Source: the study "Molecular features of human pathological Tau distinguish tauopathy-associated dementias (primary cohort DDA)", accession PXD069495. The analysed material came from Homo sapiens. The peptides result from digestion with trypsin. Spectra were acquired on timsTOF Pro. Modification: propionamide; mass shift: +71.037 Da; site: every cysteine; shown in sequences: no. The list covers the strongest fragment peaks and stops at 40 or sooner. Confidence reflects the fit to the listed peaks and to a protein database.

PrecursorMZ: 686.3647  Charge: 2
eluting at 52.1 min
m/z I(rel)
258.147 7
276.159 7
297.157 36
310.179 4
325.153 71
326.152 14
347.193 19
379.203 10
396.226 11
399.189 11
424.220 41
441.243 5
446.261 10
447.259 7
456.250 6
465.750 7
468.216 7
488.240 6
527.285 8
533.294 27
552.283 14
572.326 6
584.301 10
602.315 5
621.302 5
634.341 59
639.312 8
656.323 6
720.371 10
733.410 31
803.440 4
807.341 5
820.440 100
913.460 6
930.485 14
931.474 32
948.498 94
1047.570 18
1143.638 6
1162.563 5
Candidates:
1) (pyro)-ENVVQSVTSVAEK, probability 75%
Interpreted peaks:
  276.159 y2
  347.193 y3
  446.261 y4
  533.294 y5
  634.341 y6
  733.410 y7
  820.440 y8
  948.498 y9
  1047.570 y10
  325.153 b3
  424.220 b4
  552.283 b5
  639.312 b6
  258.147 y2-H2O
  930.485 y9-H2O
  931.474 y9-NH3
  465.750 y9-H2O++
  621.302 b6-H2O
  720.371 b7-H2O
  297.157 a3
  396.226 a4